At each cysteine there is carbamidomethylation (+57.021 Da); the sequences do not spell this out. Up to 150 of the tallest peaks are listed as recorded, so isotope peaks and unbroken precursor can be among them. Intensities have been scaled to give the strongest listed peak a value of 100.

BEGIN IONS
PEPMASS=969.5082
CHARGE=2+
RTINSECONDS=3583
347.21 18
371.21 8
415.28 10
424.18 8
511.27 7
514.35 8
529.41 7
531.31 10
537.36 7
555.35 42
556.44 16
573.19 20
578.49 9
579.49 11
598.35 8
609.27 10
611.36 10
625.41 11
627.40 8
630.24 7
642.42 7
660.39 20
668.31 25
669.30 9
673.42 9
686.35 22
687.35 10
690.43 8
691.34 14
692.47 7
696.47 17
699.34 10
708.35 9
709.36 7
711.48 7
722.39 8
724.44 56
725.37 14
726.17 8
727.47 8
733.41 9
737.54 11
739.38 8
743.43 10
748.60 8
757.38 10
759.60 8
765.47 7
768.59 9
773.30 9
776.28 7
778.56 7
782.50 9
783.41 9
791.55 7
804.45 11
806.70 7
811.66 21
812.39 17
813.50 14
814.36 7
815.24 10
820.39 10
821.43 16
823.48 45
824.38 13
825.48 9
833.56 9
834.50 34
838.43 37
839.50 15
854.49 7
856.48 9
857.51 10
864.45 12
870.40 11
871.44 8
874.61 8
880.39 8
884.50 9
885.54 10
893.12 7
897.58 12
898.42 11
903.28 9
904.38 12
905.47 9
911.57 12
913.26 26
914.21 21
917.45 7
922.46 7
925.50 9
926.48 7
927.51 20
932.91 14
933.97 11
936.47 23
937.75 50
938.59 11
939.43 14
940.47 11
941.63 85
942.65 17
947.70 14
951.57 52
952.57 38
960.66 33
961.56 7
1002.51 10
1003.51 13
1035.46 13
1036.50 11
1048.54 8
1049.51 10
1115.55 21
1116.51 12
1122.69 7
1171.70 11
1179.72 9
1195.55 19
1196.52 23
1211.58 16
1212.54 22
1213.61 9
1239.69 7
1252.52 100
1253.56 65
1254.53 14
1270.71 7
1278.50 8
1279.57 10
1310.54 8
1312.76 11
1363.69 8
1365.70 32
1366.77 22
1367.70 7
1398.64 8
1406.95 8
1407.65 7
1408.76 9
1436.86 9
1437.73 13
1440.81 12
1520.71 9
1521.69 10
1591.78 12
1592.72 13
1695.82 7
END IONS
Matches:
1) SDIWALGCVLYELASLK, probability 99%
Mods: only the fixed ones
Calculated monoisotopic mass: 1936.9968 Da
Matched intensity: 33%
Backbone bonds with an ion: 11 of 16
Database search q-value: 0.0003
Observed mass: 1937.002 Da
Annotation:
m/z 347.21: y3
m/z 514.35: y5-NH3
m/z 531.31: y5
m/z 555.35: b5-H2O
m/z 556.44: b5-H2O iso1
m/z 573.19: b5
m/z 598.35: y10++
m/z 642.42: y6-H2O
m/z 660.39: y6
m/z 668.31: b6-H2O
m/z 669.30: b6-H2O iso1
m/z 686.35: b6
m/z 687.35: b6 iso1
m/z 743.43: b7
m/z 823.48: y7
m/z 824.38: y7 iso1
m/z 903.28: b8
m/z 936.47: y8
m/z 960.66: p-H2O++
m/z 1002.51: b9
m/z 1035.46: y9
m/z 1036.50: y9 iso1
m/z 1115.55: b10
m/z 1116.51: b10 iso1
m/z 1195.55: y10
m/z 1252.52: y11
m/z 1253.56: y11 iso1
m/z 1278.50: b11
m/z 1365.70: y12
m/z 1366.77: y12 iso1
m/z 1407.65: b12
m/z 1436.86: y13
m/z 1520.71: b13
m/z 1521.69: b13 iso1
m/z 1591.78: b14
m/z 1592.72: b14 iso1

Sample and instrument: Spectra from Orbitrap Fusion ETD, fragmentation method CID. Fragment tolerance: 0.5 m/z. Source: synthetic peptides.